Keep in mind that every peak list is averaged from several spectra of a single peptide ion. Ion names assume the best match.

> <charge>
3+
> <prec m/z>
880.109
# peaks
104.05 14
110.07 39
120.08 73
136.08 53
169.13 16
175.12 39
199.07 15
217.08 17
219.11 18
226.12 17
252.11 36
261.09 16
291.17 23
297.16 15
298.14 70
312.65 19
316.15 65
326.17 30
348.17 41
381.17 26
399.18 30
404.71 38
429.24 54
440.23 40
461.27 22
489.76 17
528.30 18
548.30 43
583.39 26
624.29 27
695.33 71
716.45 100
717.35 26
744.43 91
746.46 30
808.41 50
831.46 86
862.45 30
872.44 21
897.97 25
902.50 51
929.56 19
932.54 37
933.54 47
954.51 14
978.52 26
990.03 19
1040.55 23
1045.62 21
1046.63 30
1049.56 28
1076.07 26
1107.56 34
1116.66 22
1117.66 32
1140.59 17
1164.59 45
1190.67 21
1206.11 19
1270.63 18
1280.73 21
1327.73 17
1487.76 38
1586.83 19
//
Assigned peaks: 291.17: y3, 461.27: y5, 548.30: y6, 744.43: y8, 831.46: y9, 902.50: y10, 1049.56: y11, 1164.59: y12, 217.08: b2, 316.15: b3, 429.24: b4, 528.30: b5, 199.07: b2-H2O, 298.14: b3-H2O, 326.17: internal PID, 717.35: internal PIDYLD, 120.08: immonium F, 136.08: immonium Y
Ranked matches:
1) DTVLVEN(deam)TPIDYLDFASPVSGLGSK (very high, 99%)
Modifications: deamidation on N7
Protein match: 3-octaprenyl-4-hydroxybenzoate carboxy-lyase (ubiD, P0AAB4)
Location: 426-450
Order not shown by the fragments: D1-T2, E6-L13, P18-V19, G21-L22, G23-K25

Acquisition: In terms of species, the sample is from Escherichia coli. Fragmentation used: HCD.